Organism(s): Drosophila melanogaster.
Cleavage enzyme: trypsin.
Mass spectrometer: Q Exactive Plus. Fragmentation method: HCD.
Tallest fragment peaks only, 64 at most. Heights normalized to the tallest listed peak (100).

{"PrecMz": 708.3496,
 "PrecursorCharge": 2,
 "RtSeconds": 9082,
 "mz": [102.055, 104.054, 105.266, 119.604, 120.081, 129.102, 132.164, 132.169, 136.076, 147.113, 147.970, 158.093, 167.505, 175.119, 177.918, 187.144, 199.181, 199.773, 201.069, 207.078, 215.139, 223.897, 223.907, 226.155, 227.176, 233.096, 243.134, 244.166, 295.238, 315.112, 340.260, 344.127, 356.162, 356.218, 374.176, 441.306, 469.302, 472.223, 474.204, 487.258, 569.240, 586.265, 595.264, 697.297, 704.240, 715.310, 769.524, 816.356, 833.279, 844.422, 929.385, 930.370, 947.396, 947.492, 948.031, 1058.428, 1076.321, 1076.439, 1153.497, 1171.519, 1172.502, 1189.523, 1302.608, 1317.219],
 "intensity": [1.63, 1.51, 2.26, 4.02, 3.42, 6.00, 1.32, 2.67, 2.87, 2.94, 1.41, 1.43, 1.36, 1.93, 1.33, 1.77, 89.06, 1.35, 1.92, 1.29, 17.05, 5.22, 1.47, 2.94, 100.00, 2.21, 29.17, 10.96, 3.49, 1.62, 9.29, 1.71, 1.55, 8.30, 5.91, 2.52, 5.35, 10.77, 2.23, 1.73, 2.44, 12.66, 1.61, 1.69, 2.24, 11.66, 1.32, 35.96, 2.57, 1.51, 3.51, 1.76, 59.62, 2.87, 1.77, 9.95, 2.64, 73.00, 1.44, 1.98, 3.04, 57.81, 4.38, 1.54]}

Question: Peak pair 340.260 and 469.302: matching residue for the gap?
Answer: The step is 129.042; glutamate (E) has residue mass 129.043 and matches it.

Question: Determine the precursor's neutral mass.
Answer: With 1.00728 as the proton mass, (m/z − 1.00728) × 2 = 1414.685 Da.

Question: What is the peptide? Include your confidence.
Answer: LLIEMTENC(nem)PK [99%]

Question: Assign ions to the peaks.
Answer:
y1 147.113
y2 244.166
y3 472.223
y4 586.265
y5 715.310
y6 816.356
y7 947.396
y7(2+) 474.204
y8 1076.439
y9 1189.523
y9(2+) 595.264
y10 1302.608
b2 227.176
b3 340.260
b4 469.302
y1-18 129.102
y2-18 226.155
y4-17 569.240
y5-18 697.297
y7-18 929.385
y7-17 930.370
y8-18 1058.428
y9-18 1171.519
y9-17 1172.502
a2 199.181
a4 441.306
int IE-28 215.139
int MT 233.096
int IE 243.134
int IEM-18 356.162
int LIE 356.218
int IEM 374.176
int LIEM 487.258
imm E 102.055
imm M 104.054